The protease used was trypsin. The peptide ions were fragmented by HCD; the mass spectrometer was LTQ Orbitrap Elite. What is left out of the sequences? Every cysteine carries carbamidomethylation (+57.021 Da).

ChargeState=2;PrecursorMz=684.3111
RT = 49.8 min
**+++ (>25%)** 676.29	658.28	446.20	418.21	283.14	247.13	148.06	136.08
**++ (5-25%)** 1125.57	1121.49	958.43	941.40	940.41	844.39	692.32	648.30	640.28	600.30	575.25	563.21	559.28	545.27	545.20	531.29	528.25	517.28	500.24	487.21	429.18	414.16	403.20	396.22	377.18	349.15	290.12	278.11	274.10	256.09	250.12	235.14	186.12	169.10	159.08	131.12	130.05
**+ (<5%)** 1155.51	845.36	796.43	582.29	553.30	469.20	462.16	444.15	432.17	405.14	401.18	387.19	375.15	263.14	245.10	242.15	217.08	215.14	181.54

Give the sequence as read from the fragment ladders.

The 2+ precursor at m/z 684.3111 corresponds to a neutral mass of 1366.608 Da.

y series, C-terminal end first, starting from the mass of water plus a proton (19.018):
y1 148.06: +129.04 = E
y2 247.13: +99.07 = V
y ion 692.32: +445.19 = a stretch of undetermined residues
Spacing between the final y ion and MH+: 675.29 = a stretch of undetermined residues

For the b series, read from the N-terminus and start from a proton (1.007):
b2 159.08: +158.07 = a mass that would fit A + S, or G + T
b3 274.10: +115.02 = D
b4 375.15: +101.05 = T
b5 432.17: +57.02 = G
b6 563.21: +131.04 = M
b7 676.29: +113.08 = L/I
b9 844.39: +168.10 = a mass that would fit A + P
b10 958.43: +114.04 = N
b11 1121.49: +163.06 = Y
End of the b ladder to MH+ - H2O: 228.11 = a mass that would fit D + L/I, or E + V

The steps fix [158.07]DTGML[168.10]NYVE, where a mass stands for residues that they leave open. Any L could be I.

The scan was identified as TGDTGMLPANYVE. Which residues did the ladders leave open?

- TG: calculated 158.069, observed 158.07
- PA: calculated 168.090, observed 168.10
Peptide mass: 1366.607 Da (calculated).

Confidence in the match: confident
Assignments:
ion	m/z
y1+ +E	148.06
y2+ +V	247.13
y6+	692.32
b2+ +TG	159.08
b3+ +D	274.10
b4+ +T	375.15
b5+ +G	432.17
b6+ +M	563.21
b7+ +L	676.29
b9+ +PA	844.39
b10+ +N	958.43
b11+ +Y	1121.49
y1-H2O+	130.05
b3-H2O+	256.09
b5-H2O+	414.16
b6-H2O+	545.20
b7-H2O+	658.28
b10-H2O+	940.41
b10-NH3+	941.40
a7+	648.30
internal PA	169.10
internal DT	217.08
internal YV-CO	235.14
internal NY-CO	250.12
internal YV	263.14
internal NY	278.11
internal PAN	283.14
internal TGM	290.12
internal ANY	349.15
internal NYV	377.18
internal LPAN	396.22
internal TGML	403.20
internal DTGM	405.14
internal PANY	446.20
internal PANYV	545.27
Y immonium	136.08